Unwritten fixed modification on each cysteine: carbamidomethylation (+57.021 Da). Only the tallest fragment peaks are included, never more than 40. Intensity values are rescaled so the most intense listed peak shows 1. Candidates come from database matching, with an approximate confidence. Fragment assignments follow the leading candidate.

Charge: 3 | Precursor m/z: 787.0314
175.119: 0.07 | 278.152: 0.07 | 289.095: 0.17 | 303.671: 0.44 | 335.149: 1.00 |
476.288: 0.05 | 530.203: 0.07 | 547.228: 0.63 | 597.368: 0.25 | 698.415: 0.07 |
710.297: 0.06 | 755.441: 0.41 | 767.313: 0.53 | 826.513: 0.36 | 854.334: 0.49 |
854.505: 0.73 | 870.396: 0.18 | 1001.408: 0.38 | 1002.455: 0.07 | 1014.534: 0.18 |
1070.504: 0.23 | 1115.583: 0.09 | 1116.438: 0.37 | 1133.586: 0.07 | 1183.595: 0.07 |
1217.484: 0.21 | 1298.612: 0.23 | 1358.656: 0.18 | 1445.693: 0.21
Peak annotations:
175.119: y1 +R
335.149: y2 +C
547.228: y4 +PD
710.297: y5 +Y
767.313: y6 +G
854.334: y7 +S
1001.408: y8 +F
1116.438: y9 +D
1217.484: y10 +T
597.368: b5
698.415: b6 +T
755.441: b7 +G
854.505: b8 +V
1014.534: b9 +C
1358.656: b12 +QTD
530.203: y4-NH3
826.513: a8
289.095: internal CQ
Putative peptide: IRDIVTGVCQTDFSGYPDCR - confident
Modifications: only the fixed ones | Elemental formula: C99H155N29O34S2 | Monoisotopic mass: 2358.0733 Da | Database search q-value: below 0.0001 | Taxon: Streptococcus mutans
Apparently also in the isolation window: KFDLSITQAEYMK, 2+, precursor 787.40. Ions: y2 278.152, y7 870.396, b10 1133.586, y10 1183.595, y12 1445.693

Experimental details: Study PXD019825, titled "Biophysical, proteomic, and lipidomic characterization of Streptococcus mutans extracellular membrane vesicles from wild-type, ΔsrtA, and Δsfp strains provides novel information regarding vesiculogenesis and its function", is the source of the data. Sample species: Streptococcus mutans serotype C. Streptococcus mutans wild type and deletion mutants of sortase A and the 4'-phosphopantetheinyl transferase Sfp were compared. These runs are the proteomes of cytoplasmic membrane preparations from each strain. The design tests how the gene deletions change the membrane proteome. Sample details: material: cytoplasmic membrane; medium: Terleckyj defined medium; genotype: wild type. Proteins were digested with trypsin. Note that the instrument was Q Exactive HF.